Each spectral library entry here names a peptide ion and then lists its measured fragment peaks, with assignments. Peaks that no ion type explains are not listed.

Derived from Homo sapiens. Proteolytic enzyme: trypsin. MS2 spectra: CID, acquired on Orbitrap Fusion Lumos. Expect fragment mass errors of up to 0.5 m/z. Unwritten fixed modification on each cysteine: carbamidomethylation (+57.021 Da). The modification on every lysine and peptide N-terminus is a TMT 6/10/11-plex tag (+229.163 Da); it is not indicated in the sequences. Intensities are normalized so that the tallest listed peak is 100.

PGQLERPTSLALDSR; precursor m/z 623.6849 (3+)
262.16 18 y2
455.75 3 b6^2+
690.50 2 b11^2+
754.43 1 b5
804.62 100 b13^2+
959.62 2 y9
Confidence in the match: very high

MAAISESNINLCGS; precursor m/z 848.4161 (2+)
305.17 25 y3-18
323.12 46 y3
503.37 25 b3
550.31 80 y5
616.46 83 b4
703.51 24 b5
832.47 52 b6
864.38 22 y8
919.58 29 b7
1080.59 49 y10
1146.64 100 b9
1260.69 20 b10
1373.80 35 b11
Confidence in the match: very high